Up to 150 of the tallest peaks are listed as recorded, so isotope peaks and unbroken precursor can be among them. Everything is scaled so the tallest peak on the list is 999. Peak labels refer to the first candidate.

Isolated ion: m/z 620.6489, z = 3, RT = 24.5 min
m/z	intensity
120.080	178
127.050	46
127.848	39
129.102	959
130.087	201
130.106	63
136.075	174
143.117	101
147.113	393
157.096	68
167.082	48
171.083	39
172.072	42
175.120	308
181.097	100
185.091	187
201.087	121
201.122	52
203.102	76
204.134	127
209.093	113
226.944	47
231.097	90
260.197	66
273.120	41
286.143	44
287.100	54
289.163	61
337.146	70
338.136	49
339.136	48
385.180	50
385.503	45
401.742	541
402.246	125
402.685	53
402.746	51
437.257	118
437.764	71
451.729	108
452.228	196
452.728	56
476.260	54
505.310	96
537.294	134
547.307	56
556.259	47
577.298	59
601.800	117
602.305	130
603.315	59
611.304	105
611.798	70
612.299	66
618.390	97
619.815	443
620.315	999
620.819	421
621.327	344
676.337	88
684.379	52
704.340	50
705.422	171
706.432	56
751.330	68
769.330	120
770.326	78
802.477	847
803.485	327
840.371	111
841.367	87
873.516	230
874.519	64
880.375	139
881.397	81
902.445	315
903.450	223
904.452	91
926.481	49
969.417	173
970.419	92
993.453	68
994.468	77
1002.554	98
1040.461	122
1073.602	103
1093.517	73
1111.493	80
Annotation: y7 at 802.48 | y7 2+ at 401.74 | y7 M+1 at 803.49 | y1 at 175.12 | y8 at 873.52 | b9-H2O at 969.42 | y6 at 705.42 | y10 2+ at 537.29 | y7 2+ M+1 at 402.25 | b10-H2O at 1040.46 | b7-H2O at 769.33 | y8 2+ at 437.26 | b2-NH3 at 209.09 | b8-H2O at 840.37 | y10 at 1073.60 | y9 at 1002.55 | y5 at 618.39 | y4 at 505.31 | b9-H2O M+1 at 970.42 | b3-H2O at 337.15 | y8 M+1 at 874.52 | y7 2+ M+2 at 402.75 | b3-NH3 at 338.14
Interpretation: QPETTTEAEAPSLTTKR (prob. 99%)
PTMs: none | Monoisotopic mass: 1858.9272 Da | Precursor error: -1.3 ppm | Explained intensity: 32% | Cleavages seen: 8 of 16 | Measured neutral mass: 1858.925 Da | Residues the ladder does not order: Q1-E7, T14-K16

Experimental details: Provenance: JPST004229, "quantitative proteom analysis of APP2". Sample from Arabidopsis thaliana. The study examines how Rubisco large subunit (RbcL) in Arabidopsis is processed at its N-terminus by chloroplast aminopeptidases (MetAP1C, AMPP2) and the acetyltransferase GNAT7. It asks how disrupting this pathway affects Rubisco assembly, stimulation and stability. This dataset is a quantitative proteome analysis related to AMPP2. Proteolytic enzyme: trypsin. The instrument was Orbitrap Exploris 480, and the fragmentation method was HCD.